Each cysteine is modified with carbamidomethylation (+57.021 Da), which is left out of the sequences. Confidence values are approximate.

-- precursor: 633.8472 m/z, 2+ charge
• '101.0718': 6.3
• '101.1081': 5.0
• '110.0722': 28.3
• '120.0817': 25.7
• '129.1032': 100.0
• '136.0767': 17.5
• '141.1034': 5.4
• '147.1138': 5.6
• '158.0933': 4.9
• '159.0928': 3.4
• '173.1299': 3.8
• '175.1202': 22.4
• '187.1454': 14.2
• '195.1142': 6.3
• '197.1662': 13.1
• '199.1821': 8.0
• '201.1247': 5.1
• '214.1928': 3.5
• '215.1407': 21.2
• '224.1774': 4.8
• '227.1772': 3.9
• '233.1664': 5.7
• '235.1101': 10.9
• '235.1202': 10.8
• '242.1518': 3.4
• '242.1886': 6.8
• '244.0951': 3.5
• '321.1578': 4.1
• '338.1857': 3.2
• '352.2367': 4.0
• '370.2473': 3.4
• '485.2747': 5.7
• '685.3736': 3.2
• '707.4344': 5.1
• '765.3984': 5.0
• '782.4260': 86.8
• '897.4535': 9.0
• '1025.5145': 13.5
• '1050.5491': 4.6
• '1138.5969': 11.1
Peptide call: KLQDPFSLYR (confidence 99%)
Modifications: none; Molecular formula: C59H91N15O16; Calculated mass: 1265.6768 Da; Mass error: +2.4 ppm; Backbone bonds with an ion: 7 of 9; Observed mass: 1265.680 Da; Order not shown by the fragments: F6-L8
Fragment matches: {"imm(Q)": 101.0718, "a1": 101.1081, "imm(F)": 120.0817, "imm(Y)": 136.0767, "y1-17": 158.0933, "int(SL-28)": 173.1299, "y1": 175.1202, "int(SL)": 201.1247, "a2": 214.1928, "b2-18": 224.1774, "int(FS)": 235.1101, "int(LQ)": 242.1518, "b2": 242.1886, "int(QD)": 244.0951, "y2-17": 321.1578, "y2": 338.1857, "b3-18": 352.2367, "b3": 370.2473, "b4": 485.2747, "y5": 685.3736, "y6-17": 765.3984, "y6": 782.4260, "y7": 897.4535, "y8": 1025.5145, "y9": 1138.5969}

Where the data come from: Taxon: Homo sapiens. Experimental condition: clinical group: histologically normal; time: adult; material: B cells; extract: basic reversed-phase peptide fractionation; method: basic reversed-phase fractionation, LTQ Orbitrap Velos; fraction: 11. For these spectra the fragmentation method was HCD.